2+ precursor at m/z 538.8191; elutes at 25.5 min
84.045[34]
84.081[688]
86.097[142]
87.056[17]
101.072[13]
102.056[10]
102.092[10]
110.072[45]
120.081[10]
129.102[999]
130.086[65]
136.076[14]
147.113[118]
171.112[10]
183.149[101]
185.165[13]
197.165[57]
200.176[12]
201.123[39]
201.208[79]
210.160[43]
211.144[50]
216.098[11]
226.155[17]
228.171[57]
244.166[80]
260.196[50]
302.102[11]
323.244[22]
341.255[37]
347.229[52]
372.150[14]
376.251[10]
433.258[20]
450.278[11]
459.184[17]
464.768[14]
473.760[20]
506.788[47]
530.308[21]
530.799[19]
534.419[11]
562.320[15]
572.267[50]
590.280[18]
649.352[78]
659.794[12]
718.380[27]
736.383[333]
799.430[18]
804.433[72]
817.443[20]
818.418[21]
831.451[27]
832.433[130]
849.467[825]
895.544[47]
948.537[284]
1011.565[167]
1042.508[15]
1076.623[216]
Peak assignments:
| m/z | ion |
|---|---|
| 147.113 | y1 |
| 260.196 | y2 |
| 347.229 | y3 |
| 562.320 | y5 |
| 649.352 | y6 |
| 736.383 | y7 |
| 849.467 | y8 |
| 948.537 | y9 |
| 228.171 | b2 |
| 341.255 | b3 |
| 817.443 | b8 |
| 129.102 | y1-H2O |
| 130.086 | y1-NH3 |
| 718.380 | y7-H2O |
| 831.451 | y8-H2O |
| 210.160 | b2-H2O |
| 211.144 | b2-NH3 |
| 323.244 | b3-H2O |
| 799.430 | b8-H2O |
| 200.176 | a2 |
| 530.308 | precursor-NH3++ |
| 201.123 | IS internal |
| 216.098 | NT internal |
| 84.081 | imm. K-NH3 |
| 86.097 | imm. L/I |
| 87.056 | imm. N |
Candidate sequences:
  KVISSNTSLK | 99%
Molecular formula: C46H85N13O16
Precursor mass error: -0.1 ppm
Intensity explained: 74%
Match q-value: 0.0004
Source protein: Structural maintenance of chromosomes protein 5 (SMC5, Q8IY18)
Precursor neutral mass: 1075.624 Da
Order taken from the database: N6-T7

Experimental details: The specimen is from Homo sapiens. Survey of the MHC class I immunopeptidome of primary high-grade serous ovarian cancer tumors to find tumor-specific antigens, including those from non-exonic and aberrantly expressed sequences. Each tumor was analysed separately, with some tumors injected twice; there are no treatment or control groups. Sample preparation did not include digestion with a protease. Analysis was carried out on Q Exactive HF.